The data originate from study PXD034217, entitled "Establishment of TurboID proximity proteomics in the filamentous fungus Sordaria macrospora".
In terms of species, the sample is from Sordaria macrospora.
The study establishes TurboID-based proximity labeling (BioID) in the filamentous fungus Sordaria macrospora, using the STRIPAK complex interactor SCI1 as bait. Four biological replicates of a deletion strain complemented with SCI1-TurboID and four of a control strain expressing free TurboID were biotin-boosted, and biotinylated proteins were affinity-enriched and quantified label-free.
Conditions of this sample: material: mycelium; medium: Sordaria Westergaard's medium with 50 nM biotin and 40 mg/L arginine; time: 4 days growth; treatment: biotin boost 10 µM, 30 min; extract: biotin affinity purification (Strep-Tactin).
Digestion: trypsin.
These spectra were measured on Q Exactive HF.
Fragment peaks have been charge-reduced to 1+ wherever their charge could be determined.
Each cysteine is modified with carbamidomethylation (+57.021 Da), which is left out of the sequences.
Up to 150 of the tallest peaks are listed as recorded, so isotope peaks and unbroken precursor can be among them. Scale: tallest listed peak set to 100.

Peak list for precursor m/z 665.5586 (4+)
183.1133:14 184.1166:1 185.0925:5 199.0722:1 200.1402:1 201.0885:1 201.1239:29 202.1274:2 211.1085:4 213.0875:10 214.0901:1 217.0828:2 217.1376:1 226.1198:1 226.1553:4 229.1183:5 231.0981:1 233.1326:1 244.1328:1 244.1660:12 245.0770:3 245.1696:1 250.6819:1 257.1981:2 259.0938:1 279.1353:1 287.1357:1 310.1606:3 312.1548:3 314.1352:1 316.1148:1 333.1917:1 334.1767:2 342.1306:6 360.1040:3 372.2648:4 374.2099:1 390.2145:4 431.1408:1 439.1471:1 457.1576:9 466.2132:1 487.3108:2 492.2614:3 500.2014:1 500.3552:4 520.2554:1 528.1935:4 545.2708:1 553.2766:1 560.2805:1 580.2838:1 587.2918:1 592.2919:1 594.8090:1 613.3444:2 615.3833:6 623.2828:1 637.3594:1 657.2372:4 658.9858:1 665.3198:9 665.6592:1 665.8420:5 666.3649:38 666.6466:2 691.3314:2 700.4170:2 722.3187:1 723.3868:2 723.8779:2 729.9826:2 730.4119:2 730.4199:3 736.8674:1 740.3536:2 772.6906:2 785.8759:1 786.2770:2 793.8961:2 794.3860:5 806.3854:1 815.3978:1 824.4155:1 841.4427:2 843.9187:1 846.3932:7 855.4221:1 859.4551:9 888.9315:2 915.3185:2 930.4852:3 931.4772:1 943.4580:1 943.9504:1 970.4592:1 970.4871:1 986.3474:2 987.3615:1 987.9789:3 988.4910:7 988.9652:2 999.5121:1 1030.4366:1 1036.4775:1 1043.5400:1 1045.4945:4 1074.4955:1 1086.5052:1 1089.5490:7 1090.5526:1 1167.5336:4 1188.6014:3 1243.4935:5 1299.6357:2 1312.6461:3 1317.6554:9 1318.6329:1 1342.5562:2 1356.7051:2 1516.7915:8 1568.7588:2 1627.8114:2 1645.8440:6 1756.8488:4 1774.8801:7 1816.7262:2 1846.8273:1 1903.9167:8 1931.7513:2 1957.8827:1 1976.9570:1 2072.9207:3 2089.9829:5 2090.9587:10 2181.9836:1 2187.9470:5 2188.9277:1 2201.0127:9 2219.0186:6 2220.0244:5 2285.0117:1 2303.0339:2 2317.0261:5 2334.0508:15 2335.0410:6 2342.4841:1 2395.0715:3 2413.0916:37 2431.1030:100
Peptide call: EVPDEDAEEEAKEVTEEDDKKPK
Assignment confidence: 99%
Modified residues: none
Calculated mass: 2658.2032 Da
Mass error: +0.8 ppm
Bonds covered: 20 of 22
Protein: Histidine kinase/HSP90-like ATPase domain-containing protein (SMACR_04445, A0A8S8ZWW4)
Location: 217-239
Fragment annotation: int(PD-CO) at 185.0925 | int(AK) at 200.1402 | int(AE) at 201.0885 | a2 at 201.1239 | a2 M+1 at 202.1274 | b2-H2O at 211.1085 | int(PD) at 213.0875 | int(PD) M+1 at 214.0901 | int(DE-CO) at 217.0828 | y2-H2O at 226.1553 | b2 at 229.1183 | int(TE) at 231.0981 | y2 at 244.1660 | int(DE) at 245.0770 | y2 M+1 at 245.1696 | y4++ at 250.6819 | int(KK) at 257.1981 | int(EE) at 259.0938 | int(VPD) at 312.1548 | int(EDA) at 316.1148 | int(PDE) at 342.1306 | int(DED) at 360.1040 | y3 at 372.2648 | int(DEDA) at 431.1408 | int(PDED) at 457.1576 | y4 at 500.3552 | int(PDEDA) at 528.1935 | y9++ at 545.2708 | y15+++ at 592.2919 | y10++ at 594.8090 | y5 at 615.3833 | int(PDEDAE) at 657.2372 | y17+++ at 658.9858 | y12++ at 723.3868 | y6 at 730.4119 | y19+++ at 740.3536 | y7-H2O at 841.4427 | y7 at 859.4551 | y16-H2O++ at 943.4580 | y16-NH3++ at 943.9504 | y8-H2O at 970.4871 | y17++ at 987.9789 | y8 at 988.4910 | y18-H2O++ at 1036.4775 | y18++ at 1045.4945 | y9 at 1089.5490 | y9 M+1 at 1090.5526 | y20++ at 1167.5336 | y10 at 1188.6014 | y11-H2O at 1299.6357 | y11 at 1317.6554 | b12 at 1342.5562 | y13 at 1516.7915 | y14-H2O at 1627.8114 | y14 at 1645.8440 | y15-H2O at 1756.8488 | y15 at 1774.8801 | y16 at 1903.9167 | y18 at 2089.9829 | y19-H2O at 2201.0127 | y19 at 2219.0186 | y19 M+1 at 2220.0244 | y20-NH3 at 2317.0261 | y20 at 2334.0508 | y20 M+1 at 2335.0410 | y21-H2O at 2413.0916 | y21 at 2431.1030